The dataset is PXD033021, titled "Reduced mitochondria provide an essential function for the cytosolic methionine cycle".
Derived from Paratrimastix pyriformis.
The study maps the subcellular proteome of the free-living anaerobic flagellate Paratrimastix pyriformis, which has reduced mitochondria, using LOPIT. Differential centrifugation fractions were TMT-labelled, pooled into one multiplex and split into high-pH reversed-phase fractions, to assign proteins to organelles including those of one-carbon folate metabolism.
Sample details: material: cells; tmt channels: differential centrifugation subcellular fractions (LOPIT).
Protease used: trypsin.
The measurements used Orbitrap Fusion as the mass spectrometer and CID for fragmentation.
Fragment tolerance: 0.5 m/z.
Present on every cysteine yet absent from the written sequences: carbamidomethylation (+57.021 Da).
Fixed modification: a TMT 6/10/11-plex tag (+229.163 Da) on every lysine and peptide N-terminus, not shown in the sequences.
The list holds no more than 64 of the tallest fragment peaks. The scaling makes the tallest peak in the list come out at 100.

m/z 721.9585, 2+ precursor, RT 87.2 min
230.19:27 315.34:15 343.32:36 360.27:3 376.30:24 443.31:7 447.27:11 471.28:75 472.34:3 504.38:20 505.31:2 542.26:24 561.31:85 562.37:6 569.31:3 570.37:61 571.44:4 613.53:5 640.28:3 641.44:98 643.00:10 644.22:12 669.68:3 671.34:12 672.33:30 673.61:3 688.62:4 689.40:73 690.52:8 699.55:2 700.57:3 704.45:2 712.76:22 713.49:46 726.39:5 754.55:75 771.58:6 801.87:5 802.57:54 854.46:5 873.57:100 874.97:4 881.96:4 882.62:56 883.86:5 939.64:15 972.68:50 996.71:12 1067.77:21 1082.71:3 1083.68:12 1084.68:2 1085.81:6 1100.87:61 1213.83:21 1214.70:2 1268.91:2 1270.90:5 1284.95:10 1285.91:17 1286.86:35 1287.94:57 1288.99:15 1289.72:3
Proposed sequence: LQVAIQGGAK (0.99)
PTMs: only the fixed ones | Calculated monoisotopic mass: 1441.9022 Da | Cleavages seen: 9 of 9 | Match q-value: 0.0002 | Neutral mass: 1441.902 Da | Order not shown by the fragments: none
Fragment ions: 315.34 = a1, 343.32 = b1, 376.30 = y1, 443.31 = a2, 447.27 = y2, 471.28 = b2, 472.34 = b2 13C, 504.38 = y3, 505.31 = y3 13C, 561.31 = y4, 562.37 = y4 13C, 570.37 = b3, 571.44 = b3 13C, 613.53 = a4, 641.44 = b4, 689.40 = y5, 690.52 = y5 13C, 712.76 = precursor-H2O 2+, 754.55 = b5, 802.57 = y6, 873.57 = y7, 882.62 = b6, 939.64 = b7, 972.68 = y8, 996.71 = b8, 1067.77 = b9, 1082.71 = y9-H2O, 1083.68 = y9-NH3, 1084.68 = y9-NH3 13C, 1100.87 = y9